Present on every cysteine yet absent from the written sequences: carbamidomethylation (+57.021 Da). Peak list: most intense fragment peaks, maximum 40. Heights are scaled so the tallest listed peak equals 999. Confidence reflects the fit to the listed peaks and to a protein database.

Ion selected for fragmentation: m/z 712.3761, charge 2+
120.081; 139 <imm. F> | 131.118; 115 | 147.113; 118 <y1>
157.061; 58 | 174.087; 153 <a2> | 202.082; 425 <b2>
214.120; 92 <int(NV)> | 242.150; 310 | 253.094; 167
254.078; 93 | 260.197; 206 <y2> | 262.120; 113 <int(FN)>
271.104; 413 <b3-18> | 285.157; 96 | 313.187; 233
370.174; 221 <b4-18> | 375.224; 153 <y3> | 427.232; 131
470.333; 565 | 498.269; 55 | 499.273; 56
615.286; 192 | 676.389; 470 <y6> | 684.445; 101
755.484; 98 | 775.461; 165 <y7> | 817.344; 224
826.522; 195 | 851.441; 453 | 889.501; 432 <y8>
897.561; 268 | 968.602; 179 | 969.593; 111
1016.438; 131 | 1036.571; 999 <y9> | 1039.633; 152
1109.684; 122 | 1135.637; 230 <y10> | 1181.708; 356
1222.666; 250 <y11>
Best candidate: NSSVFNVSTIDLK, secure, 99%
Mods: none
Formula: C62H102N16O22
Mass error: +1.5 ppm
Bonds covered: 9 of 12
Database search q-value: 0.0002
Measured neutral mass: 1422.738 Da
Order taken from the database: N1-S2, S8-I10

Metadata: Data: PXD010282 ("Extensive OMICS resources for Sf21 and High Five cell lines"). The study covers Spodoptera frugiperda and Trichoplusia ni. Experimental condition: strain: High Five; material: cells; extract: tryptic peptides, high pH reversed-phase prefractionated; method: MaxQuant Andromeda peak list, HCD FTMS. The proteins had been digested by trypsin. Charge deconvolution was applied to those fragments whose charge was readable.